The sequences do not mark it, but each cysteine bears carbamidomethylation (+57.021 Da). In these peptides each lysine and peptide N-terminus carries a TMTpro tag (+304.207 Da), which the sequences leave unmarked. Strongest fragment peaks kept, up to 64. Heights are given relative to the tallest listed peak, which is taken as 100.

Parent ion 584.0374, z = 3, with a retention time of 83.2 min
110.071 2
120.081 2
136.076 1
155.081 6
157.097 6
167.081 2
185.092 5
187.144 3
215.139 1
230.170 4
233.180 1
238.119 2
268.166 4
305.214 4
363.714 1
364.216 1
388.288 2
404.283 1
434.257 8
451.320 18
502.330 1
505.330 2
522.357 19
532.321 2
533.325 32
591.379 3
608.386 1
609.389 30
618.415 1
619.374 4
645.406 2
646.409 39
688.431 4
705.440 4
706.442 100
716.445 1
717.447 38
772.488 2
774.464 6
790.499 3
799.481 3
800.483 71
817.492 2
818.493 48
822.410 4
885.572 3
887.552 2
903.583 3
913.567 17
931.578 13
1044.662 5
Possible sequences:
  EVIATLLPSAK (0.99)
Modified residues: only the fixed ones | Calculated monoisotopic mass: 1749.0897 Da | Precursor error: +0.4 ppm | Backbone bonds with an ion: 10 of 10 | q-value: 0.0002 | Measured neutral mass: 1749.090 Da | Residues the ladder does not order: none
Annotated peaks: 706.442 (y4), 800.483 (b5-H2O), 818.493 (b5), 646.409 (b3), 717.447 (b4), 533.325 (b2), 609.389 (y3), 522.357 (y2), 451.320 (y1), 913.567 (b6-H2O), 931.578 (b6), 434.257 (b1), 157.097 (internal PS-CO), 1044.662 (b7), 185.092 (internal PS), 688.431 (y4-H2O), 305.214 (tag ion), 187.144 (internal TL-CO), 591.379 (y3-H2O), 790.499 (a5), 903.583 (a6), 167.081 (internal PS-H2O), 505.330 (a2), 618.415 (a3), 215.139 (internal TL)

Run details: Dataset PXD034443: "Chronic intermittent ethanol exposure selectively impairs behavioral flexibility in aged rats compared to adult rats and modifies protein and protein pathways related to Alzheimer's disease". The specimen is from Rattus norvegicus. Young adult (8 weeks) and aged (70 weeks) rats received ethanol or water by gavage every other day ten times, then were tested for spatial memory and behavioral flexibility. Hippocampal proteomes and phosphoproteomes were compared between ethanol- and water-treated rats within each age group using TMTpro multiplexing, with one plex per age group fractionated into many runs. The sample: material: hippocampus; time: young adult (8 weeks old at start); tmt mix: ethanol gavage and water gavage rats; fraction: 17. Enzyme used for proteolysis: trypsin. Recorded on Q Exactive HF.